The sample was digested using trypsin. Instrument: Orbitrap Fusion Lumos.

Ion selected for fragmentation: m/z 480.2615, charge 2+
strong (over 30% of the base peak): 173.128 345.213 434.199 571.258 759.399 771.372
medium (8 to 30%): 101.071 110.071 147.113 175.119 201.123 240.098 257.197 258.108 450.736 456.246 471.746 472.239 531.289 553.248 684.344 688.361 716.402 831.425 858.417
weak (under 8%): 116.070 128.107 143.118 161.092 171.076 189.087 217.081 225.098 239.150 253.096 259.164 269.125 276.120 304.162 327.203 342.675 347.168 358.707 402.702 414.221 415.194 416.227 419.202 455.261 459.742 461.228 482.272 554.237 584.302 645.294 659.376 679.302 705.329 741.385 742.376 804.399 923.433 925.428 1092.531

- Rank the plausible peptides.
  - TVASQQPTK: 0.99

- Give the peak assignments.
  * 147.113 = y1
* 345.213 = y3
* 688.361 = y6
* 759.399 = y7
* 201.123 = b2
* 327.203 = y3-18
* 455.261 = y4-18
* 456.246 = y4-17
* 584.302 = y5-17
* 741.385 = y7-18
* 742.376 = y7-17
* 173.128 = a2
* 471.746 = parent-17^2
* 415.194 = internal ASQQ
* 101.071 = Imm-Q
Probable co-eluting peptide: TSSIHSGDR (2+), giving y1 175.119, b2 189.087, b3 276.120, y3 347.168, y4 434.199, y5 571.258, y6 684.344, y7 771.372